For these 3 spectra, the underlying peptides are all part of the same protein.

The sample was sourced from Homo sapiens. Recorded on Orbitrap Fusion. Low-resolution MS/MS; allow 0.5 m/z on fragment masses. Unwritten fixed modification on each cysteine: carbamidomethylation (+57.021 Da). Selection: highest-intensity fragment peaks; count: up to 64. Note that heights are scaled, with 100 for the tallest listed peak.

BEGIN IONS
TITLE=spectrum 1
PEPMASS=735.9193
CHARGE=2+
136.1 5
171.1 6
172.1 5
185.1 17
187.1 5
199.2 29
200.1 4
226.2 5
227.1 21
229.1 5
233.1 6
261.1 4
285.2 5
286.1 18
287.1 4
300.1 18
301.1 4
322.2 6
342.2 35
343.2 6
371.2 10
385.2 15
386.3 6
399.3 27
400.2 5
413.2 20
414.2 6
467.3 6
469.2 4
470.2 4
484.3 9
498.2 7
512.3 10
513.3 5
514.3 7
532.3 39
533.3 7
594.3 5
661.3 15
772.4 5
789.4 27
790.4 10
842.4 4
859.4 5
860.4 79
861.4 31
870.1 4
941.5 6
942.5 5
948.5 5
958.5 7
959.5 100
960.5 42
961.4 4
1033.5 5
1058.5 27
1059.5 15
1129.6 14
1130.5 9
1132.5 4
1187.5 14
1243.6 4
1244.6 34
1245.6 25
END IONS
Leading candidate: ILDAVVAQEPLHR[Label:13C(6)15N(4)]
Confidence in the match: high, 99%
Fragment ions: y(8) at 959.5 | y(7) at 860.4 | y(8) iso1 at 960.5 | y(4) at 532.3 | b(3) at 342.2 | y(11) at 1244.6 | y(7) iso1 at 861.4 | a(2) at 199.2 | y(6) at 789.4 | y(9) at 1058.5 | y(11) iso1 at 1245.6 | b(2) at 227.1 | b(4) at 413.2 | y(1) at 185.1 | y(9) iso1 at 1059.5 | a(4) at 385.2 | y(5) at 661.3 | y(10) at 1129.6 | y(6) iso1 at 790.4 | b(5) at 512.3 | a(5) at 484.3 | y(10) iso1 at 1130.5 | y(4)-H2O at 514.3 | y(4) iso1 at 533.3 | y(8)-H2O at 941.5 | y(2) at 322.2 | b(4) iso1 at 414.2 | b(6)-NH3 at 594.3 | y(6)-NH3 at 772.4 | y(7)-H2O at 842.4

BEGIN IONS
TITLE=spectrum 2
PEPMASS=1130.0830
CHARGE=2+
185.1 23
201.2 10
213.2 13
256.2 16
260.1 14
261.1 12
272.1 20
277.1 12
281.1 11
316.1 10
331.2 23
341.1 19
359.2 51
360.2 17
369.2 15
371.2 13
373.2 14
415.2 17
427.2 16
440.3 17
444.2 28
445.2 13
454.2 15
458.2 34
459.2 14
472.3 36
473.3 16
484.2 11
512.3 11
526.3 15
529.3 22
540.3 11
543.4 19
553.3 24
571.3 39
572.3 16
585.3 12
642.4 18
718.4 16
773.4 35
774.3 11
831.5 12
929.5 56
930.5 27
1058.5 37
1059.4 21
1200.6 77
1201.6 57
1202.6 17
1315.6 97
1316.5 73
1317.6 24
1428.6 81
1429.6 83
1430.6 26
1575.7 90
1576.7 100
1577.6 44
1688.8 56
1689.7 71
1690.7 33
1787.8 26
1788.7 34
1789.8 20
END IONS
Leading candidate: ISDGVVLFIDAAEGVMLNTER[Label:13C(6)15N(4)]
Confidence in the match: high, 99%
Fragment ions: y(14) iso1 at 1576.7 | y(12) at 1315.6 | y(14) at 1575.7 | y(13) iso1 at 1429.6 | y(13) at 1428.6 | y(11) at 1200.6 | y(12) iso1 at 1316.5 | y(15) iso1 at 1689.7 | y(15) at 1688.8 | y(8) at 929.5 | b(6) at 571.3 | y(9) at 1058.5 | b(5) at 472.3 | y(6) at 773.4 | y(16) iso1 at 1788.7 | a(5) at 444.2 | y(8) iso1 at 930.5 | y(16) at 1787.8 | b(6)-H2O at 553.3 | y(1) at 185.1 | y(4) at 529.3 | y(5) at 642.4 | y(3) at 415.2 | b(6) iso1 at 572.3 | b(5)-H2O at 454.2 | b(4) at 373.2 | b(8) at 831.5 | y(6) iso1 at 774.3 | b(3) at 316.1 | b(2) at 201.2

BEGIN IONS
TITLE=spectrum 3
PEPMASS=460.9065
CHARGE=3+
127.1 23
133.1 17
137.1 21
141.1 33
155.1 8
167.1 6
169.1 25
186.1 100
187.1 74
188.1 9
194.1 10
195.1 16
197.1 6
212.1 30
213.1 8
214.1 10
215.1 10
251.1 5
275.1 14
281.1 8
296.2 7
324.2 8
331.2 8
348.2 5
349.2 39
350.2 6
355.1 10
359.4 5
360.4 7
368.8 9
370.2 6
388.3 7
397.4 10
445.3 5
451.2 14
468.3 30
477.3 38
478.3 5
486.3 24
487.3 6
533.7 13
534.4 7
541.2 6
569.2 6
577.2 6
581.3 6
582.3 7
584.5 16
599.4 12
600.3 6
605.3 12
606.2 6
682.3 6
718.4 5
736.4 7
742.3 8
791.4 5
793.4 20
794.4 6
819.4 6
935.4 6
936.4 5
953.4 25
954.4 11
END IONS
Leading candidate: NVTLCGHLHHGK[Label:13C(6)15N(2)]
Confidence in the match: high, 99%
Fragment ions: a(2) at 186.1 | y(3) at 349.2 | y(8) 2+ at 477.3 | y(4)-H2O at 468.3 | y(2) at 212.1 | y(8) at 953.4 | y(4) at 486.3 | y(1)-H2O at 137.1 | y(7) at 793.4 | y(2)-NH3 at 195.1 | y(10) 2+ at 584.5 | y(9) 2+ at 533.7 | b(11)-NH3 2+ or b(11)-H2O 2+ at 605.3 | y(5) at 599.4 | y(8) iso1 at 954.4 | y(2)-H2O at 194.1 | b(2) at 214.1 | y(7) 2+ at 397.4 | y(6) 2+ at 368.8 | y(3)-H2O at 331.2 | y(1) at 155.1 | y(5)-NH3 at 582.3 | y(6) at 736.4 | y(7) iso1 at 794.4 | y(5)-H2O at 581.3 | y(5) iso1 at 600.3 | y(4) iso1 at 487.3 | y(3) iso1 at 350.2 | b(2)-NH3 at 197.1

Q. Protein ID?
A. 116 kDa U5 small nuclear ribonucleoprotein component (EFTUD2, Q15029).

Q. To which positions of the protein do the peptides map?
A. NVTLCGHLHHGK (131-142), ISDGVVLFIDAAEGVMLNTER (221-241), ILDAVVAQEPLHR (791-803).

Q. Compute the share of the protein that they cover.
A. 5% coverage, from 46 of 972 residues.